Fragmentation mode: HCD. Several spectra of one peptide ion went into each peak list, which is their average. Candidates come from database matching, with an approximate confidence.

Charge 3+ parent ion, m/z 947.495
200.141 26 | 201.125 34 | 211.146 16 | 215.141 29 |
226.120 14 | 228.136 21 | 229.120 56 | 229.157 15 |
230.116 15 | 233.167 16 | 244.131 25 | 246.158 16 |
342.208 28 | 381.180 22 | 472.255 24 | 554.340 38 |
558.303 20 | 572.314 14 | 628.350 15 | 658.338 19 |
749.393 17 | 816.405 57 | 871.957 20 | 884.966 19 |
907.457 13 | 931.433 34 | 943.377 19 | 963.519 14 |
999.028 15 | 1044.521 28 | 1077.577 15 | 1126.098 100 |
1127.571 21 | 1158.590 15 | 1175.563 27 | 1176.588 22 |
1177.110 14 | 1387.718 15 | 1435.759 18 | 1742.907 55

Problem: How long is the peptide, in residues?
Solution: 25 residues in total.

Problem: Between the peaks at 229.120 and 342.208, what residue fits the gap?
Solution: Gap 113.088: leucine or isoleucine (L/I), residue mass 113.084.

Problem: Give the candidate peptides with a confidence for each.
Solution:
1. EVIFTPPADKPPLFIMLDGTWPEAR	confident, 99%

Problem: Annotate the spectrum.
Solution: {"201.125": "a2", "211.146": "int(PL)", "229.120": "b2", "244.131": "int(DK)", "246.158": "y2", "342.208": "b3", "381.180": "int(PPAD)", "472.255": "y4", "572.314": "b5-H2O", "658.338": "y5", "816.405": "y7", "871.957": "y15^2", "931.433": "y8", "1044.521": "y9", "1077.577": "y19^2", "1126.098": "y20^2", "1175.563": "y10", "1742.907": "y15"}